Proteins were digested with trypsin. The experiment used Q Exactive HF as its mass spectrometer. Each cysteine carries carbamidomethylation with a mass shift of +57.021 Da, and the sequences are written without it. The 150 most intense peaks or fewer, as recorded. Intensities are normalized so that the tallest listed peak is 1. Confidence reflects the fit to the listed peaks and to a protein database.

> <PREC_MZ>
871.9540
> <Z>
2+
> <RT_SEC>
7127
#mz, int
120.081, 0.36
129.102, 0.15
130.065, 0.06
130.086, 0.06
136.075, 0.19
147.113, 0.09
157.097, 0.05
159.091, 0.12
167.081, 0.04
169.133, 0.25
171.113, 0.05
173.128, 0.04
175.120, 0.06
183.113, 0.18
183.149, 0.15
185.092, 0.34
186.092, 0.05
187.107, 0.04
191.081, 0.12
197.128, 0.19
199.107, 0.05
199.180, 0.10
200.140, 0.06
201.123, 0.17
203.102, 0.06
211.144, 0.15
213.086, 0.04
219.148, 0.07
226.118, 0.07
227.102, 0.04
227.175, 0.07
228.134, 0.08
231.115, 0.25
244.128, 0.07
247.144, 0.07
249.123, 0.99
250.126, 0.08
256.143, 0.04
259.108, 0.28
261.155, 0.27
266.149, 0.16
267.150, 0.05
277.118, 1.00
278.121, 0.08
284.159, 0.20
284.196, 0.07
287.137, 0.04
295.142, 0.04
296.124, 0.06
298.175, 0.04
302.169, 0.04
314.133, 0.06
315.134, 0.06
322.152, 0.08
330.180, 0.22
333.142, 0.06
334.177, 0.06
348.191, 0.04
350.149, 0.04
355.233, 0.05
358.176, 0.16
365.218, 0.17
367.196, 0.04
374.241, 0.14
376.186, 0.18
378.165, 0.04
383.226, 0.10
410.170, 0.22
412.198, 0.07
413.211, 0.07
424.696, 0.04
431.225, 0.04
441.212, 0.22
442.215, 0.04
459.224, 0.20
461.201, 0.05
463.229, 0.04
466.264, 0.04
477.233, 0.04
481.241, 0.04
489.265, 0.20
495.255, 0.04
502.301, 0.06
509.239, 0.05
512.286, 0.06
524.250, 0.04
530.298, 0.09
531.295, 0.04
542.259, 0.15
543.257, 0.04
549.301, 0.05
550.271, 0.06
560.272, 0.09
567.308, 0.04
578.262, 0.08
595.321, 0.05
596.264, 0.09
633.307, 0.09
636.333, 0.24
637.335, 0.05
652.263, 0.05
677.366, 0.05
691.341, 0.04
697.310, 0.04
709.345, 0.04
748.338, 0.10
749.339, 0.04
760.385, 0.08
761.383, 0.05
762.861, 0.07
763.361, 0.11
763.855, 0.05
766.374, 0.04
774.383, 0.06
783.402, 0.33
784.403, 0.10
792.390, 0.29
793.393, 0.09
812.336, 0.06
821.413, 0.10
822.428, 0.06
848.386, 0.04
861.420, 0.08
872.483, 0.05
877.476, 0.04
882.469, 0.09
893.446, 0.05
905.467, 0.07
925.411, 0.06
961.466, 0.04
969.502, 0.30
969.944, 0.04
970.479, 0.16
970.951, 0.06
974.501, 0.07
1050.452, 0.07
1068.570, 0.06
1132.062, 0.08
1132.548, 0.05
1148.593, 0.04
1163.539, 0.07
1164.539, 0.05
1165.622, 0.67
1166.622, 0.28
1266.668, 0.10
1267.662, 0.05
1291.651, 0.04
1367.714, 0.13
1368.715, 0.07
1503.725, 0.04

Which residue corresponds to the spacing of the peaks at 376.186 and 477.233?
That is a gap of 101.047, so it matches threonine (T) (residue mass 101.048).

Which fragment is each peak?
y1 +K: 147.113
y2 +N: 261.155
y3 +I: 374.241
y4 +D: 489.265
y5 +F: 636.333
y6 +F: 783.402
y7 +V: 882.469
y8 +S: 969.502
y9 +V: 1068.570
y10 +P: 1165.622
y11 +T: 1266.668
y12 +T: 1367.714
b2 +EF: 277.118
b3 +V: 376.186
b4 +T: 477.233
y1-H2O: 129.102
y1-NH3: 130.086
y2-NH3: 244.128
y6-NH3: 766.374
y10-NH3: 1148.593
b2-H2O: 259.108
b3-H2O: 358.176
b4-H2O: 459.224
b5-H2O: 560.272
a2: 249.123
a3: 348.191
internal PV-CO: 169.133
internal TP-CO: 171.113
internal VT-CO: 173.128
internal VT-H2O: 183.113
internal TT-H2O: 185.092
internal VS: 187.107
internal PV: 197.128
internal TP: 199.107
internal IN-CO: 200.140
internal VT: 201.123
internal TT: 203.102
internal FV-CO: 219.148
internal IN: 228.134
internal FV: 247.144
internal PVS-H2O: 266.149
internal FF-CO: 267.150
internal PVS: 284.159
internal FF: 295.142
internal TPV: 298.175
internal VTT: 302.169
internal SVF: 334.177
internal PVSV: 383.226
internal FFD: 410.170
internal SVFF: 481.241
internal VFFD: 509.239
internal PVSVF: 530.298
internal PVSVFF: 677.366
immonium F: 120.081
a2 isotope: 250.126
b2 isotope: 278.121
y5 isotope: 637.335
y6 isotope: 784.403
y10 isotope: 1166.622
y11 isotope: 1267.662
y12 isotope: 1368.715

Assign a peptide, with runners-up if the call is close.
EFVTTPVSVFFDINK (confidence 99%)

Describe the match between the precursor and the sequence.
The mass error is +0.4 ppm, as the calculated m/z is 871.9536.

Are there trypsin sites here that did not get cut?
None.

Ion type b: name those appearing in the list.
b2, b3 and b4.

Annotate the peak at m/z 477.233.
The peak at m/z 477.233 is the ion b4, which here means the first 4 residues (EFVT), charge 1+.